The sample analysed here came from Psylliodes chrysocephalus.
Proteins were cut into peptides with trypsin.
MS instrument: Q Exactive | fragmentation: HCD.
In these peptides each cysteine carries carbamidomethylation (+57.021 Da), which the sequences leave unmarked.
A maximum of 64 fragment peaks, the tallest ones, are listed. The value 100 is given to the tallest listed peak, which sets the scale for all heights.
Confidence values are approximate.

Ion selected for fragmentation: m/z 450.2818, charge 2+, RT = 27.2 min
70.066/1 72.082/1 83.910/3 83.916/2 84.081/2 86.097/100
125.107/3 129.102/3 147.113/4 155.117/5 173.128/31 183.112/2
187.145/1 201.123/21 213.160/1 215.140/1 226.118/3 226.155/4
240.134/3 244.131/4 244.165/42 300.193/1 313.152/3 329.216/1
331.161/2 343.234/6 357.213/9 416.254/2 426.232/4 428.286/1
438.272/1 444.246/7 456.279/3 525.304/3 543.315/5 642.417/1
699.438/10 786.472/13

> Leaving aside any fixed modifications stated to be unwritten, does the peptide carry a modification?
None to report.

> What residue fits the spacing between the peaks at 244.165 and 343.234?
A gap of 99.069 fits valine (V), residue mass 99.068.

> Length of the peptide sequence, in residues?
Peptide length = 9 residues.

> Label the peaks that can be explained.
147.113 is y1 | 244.165 is y2 | 343.234 is y3 | 642.417 is y6 | 699.438 is y7 | 786.472 is y8 | 201.123 is b2 | 444.246 is b5 | 129.102 is y1-H2O | 226.155 is y2-H2O | 183.112 is b2-H2O | 240.134 is b3-H2O | 426.232 is b5-H2O | 173.128 is a2 | 213.160 is int(VL) | 226.118 is int(GSV-H2O) | 244.131 is int(GSV) | 300.193 is int(SVL) | 331.161 is int(SGSV) | 357.213 is int(GSVL) | 70.066 is imm. P | 72.082 is imm. V | 84.081 is imm. K-NH3 | 86.097 is imm. L/I

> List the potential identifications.
* LSGSVLVPK: 99%

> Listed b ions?
b2 and b5.

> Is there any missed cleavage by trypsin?
No.

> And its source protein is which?
Apolipophorin (PSYICH_LOCUS3168, A0A9P0CET2), residues 1707 to 1715.

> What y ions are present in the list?
y1, y2, y3, y6, y7 and y8.